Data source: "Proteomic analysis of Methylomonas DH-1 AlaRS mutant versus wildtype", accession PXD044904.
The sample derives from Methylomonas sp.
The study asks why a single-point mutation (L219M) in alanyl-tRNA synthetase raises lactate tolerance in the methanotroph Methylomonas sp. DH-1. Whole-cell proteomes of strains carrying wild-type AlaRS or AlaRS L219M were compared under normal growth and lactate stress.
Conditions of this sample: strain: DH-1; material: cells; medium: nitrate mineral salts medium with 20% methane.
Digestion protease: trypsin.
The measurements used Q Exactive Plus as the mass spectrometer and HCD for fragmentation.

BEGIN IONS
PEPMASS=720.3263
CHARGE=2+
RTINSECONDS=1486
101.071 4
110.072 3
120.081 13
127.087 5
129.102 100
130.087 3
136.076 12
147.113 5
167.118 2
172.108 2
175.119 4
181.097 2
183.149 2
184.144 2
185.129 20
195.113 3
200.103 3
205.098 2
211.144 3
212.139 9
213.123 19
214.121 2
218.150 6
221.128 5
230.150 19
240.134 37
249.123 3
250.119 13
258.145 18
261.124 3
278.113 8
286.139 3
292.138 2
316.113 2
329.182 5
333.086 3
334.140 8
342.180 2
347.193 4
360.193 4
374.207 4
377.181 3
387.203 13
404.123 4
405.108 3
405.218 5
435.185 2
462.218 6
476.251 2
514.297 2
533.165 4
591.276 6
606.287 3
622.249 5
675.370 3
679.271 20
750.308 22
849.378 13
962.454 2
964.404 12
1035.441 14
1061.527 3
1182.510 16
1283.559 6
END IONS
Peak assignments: 147.113 is y1 +K, 218.150 is y2 +A, 347.193 is y3 +E, 462.218 is y4 +D, 622.249 is y5 +C(cam), 679.271 is y6 +G, 750.308 is y7 +A, 849.378 is y8 +V, 964.404 is y9 +D, 1035.441 is y10 +A, 1182.510 is y11 +F, 1283.559 is y12 +T, 258.145 is b2 +(cam)-VT, 405.218 is b3 +F, 476.251 is b4 +A, 591.276 is b5 +D, 130.087 is y1-NH3, 329.182 is y3-H2O, 240.134 is b2-H2O, 387.203 is b3-H2O, 129.102 is a1, 230.150 is a2, 221.128 is internal TF-CO, 249.123 is internal TF, 286.139 is internal ADV, 316.113 is internal DEA, 333.086 is internal GC(cam)D, 334.140 is internal FAD, 404.123 is internal AGC(cam)D, 405.108 is internal C(cam)DE, 435.185 is internal TFAD, 120.081 is F immonium
Top candidate: (cam)-VTFADVAGC(cam)DEAK, probability 85%
Mods: carbamidomethylation on the N-terminus and carbamidomethylation on C9 | Elemental formula: C60H94N16O23S | Calculated mass: 1438.6398 Da | Share of listed intensity explained: 71% | Backbone bonds with an ion: 12 of 12 | Neutral mass: 1438.638 Da | Residues the ladder does not order: none